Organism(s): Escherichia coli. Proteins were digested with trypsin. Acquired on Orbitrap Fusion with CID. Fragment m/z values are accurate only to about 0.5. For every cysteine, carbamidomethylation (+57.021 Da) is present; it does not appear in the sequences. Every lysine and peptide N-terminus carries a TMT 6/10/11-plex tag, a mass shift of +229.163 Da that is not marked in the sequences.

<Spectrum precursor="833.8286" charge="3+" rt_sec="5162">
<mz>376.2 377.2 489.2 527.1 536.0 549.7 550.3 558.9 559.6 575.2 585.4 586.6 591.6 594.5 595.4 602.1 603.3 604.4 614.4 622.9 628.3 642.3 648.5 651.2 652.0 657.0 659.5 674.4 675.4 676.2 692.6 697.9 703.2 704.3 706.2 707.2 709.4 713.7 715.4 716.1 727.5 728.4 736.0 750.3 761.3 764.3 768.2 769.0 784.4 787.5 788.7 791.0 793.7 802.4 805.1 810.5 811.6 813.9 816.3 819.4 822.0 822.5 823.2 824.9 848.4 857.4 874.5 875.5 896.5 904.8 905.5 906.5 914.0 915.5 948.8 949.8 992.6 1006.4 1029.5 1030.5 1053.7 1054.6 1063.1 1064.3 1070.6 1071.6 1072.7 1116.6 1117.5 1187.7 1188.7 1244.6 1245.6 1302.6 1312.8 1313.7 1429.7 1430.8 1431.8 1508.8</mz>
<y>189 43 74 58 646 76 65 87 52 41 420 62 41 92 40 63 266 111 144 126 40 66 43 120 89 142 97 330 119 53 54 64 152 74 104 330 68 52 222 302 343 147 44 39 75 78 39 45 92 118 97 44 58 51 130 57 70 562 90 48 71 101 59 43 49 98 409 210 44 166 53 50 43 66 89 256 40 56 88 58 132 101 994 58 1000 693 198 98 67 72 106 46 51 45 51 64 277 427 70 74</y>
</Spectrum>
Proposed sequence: IVATITSNSAGGQPVSLANLK, near certain
Molecular formula: C104[13C]8H193N27[15N]2O34
Error: +6.6 ppm
Explained intensity: 65%
Source protein: Tryptophanase (tnaA, Q8XB34)
Residues: 191-211
Species: Escherichia coli
Observed mass: 2498.464 Da
Explained peaks:
- 376.2: y1
- 377.2: y1 isotope
- 489.2: y2
- 536.0: y8++
- 558.9: b9++
- 585.4: b10-H2O++
- 594.5: b10++
- 603.3: y3
- 604.4: y3 isotope
- 614.4: b4
- 622.9: b11++
- 628.3: y10++
- 642.3: b12-H2O++
- 651.2: b12++
- 657.0: y11++
- 674.4: y4
- 675.4: y4 isotope
- 709.4: b5-H2O
- 715.4: b13++
- 727.5: b5
- 728.4: b5 isotope
- 736.0: y13++
- 784.4: y14-NH3++ or y14-H2O++
- 787.5: y5
- 810.5: b6-H2O
- 813.9: b15++
- 857.4: b16++ or y6-NH3
- 874.5: y6
- 875.5: y6 isotope
- 915.5: b7
- 948.8: b18++
- 1029.5: b8 or y19++
- 1053.7: b20-H2O++ or y8-NH3
- 1063.1: b20++
- 1070.6: y8
- 1071.6: y8 isotope
- 1116.6: b9
- 1117.5: b9 isotope
- 1187.7: b10
- 1244.6: b11
- 1312.8: y11
- 1429.7: b13
- 1508.8: b14-H2O